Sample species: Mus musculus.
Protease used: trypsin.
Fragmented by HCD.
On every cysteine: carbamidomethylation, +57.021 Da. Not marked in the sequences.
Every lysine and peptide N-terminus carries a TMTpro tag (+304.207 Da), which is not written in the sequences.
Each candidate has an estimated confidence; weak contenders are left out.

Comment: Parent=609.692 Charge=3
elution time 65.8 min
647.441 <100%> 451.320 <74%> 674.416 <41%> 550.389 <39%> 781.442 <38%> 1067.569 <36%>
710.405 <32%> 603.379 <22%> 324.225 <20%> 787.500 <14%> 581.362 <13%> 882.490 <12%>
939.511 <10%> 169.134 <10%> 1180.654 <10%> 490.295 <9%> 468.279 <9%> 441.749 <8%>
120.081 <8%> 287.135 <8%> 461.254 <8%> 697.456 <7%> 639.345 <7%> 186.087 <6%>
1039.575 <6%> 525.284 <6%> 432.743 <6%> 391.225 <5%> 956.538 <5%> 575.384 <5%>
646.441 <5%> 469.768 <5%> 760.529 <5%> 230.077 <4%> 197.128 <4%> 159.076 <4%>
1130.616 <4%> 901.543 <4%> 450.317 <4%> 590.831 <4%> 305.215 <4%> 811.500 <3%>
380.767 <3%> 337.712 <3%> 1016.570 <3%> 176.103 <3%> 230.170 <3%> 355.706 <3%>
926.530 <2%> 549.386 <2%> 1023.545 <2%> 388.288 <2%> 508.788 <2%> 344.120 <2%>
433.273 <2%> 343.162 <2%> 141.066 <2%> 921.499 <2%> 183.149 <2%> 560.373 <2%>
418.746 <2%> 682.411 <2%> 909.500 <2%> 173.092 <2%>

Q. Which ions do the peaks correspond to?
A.
- y1, 451.320
- y2, 550.389
- y3, 697.456
- y4, 811.500
- y5, 926.530
- b2, 433.273
- b3, 490.295
- b4, 603.379
- b5, 674.416
- b6, 787.500
- b7, 901.543
- b8, 1016.570
- b9, 1130.616
- y5-NH3, 909.500
- y6-NH3, 1023.545
- a4, 575.384
- internal LND, 343.162
- internal NDN, 344.120
- Imm-F, 120.081
- tag ion, 305.215

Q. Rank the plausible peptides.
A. GAGIALNDNFVK
Match probability: 99%

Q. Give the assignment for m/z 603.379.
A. At m/z 603.379: b4, corresponding to the first 4 residues (GAGI), charge 1+.

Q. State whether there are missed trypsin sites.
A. No missed sites.

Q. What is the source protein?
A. Glyceraldehyde-3-phosphate dehydrogenase (Gapdh, P16858), residues 296 to 307 (not unique: other genes encoding it, 3).

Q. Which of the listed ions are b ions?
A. b2, b3, b4, b5, b6, b7, b8 and b9.